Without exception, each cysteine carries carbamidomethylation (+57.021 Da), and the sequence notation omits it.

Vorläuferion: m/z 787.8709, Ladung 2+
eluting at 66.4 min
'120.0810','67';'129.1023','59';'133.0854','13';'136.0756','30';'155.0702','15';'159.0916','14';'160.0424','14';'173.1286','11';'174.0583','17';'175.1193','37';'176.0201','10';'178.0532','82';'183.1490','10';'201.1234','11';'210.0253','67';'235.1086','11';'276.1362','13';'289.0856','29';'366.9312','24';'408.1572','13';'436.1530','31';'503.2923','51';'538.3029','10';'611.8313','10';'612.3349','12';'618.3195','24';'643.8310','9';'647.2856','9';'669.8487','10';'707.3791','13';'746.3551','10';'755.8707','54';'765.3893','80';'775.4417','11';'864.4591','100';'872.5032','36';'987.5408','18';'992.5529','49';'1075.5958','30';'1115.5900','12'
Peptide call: (+42.01)-MDFM(+15.99)KVFDQTVR
Conf.: confident, 99%
Formula: C69H107N17O21S2
Theoretical neutral mass: 1573.7269 Da
Mass error: +0.2 ppm
Bond coverage: 9 of 11
Stretches of unproven order: Q9-V11
What each peak is:
120.0810: imm. F
173.1286: internal TV-28
174.0583: b1
175.1193: y1
201.1234: internal TV
276.1362: internal M(+15.99)K
289.0856: b2
408.1572: a3
436.1530: b3
503.2923: y4
611.8313: y10-64(2+)
612.3349: y10-64(2+) isotope
618.3195: y5
643.8310: y10(2+)
647.2856: b5-64
746.3551: b6-64
755.8707: p-64(2+)
765.3893: y6
864.4591: y7
992.5529: y8
1075.5958: y9-64

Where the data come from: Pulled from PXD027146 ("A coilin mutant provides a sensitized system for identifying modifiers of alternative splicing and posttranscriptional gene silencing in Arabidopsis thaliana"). The sample was taken from Arabidopsis thaliana. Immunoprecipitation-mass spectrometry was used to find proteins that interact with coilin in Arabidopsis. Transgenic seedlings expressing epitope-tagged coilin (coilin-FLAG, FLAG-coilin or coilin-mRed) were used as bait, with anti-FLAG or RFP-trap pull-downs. Sample conditions: strain: Col-0; material: seedlings; time: 2 weeks old. Digested with trypsin. Recorded with HCD fragmentation (instrument: Q Exactive).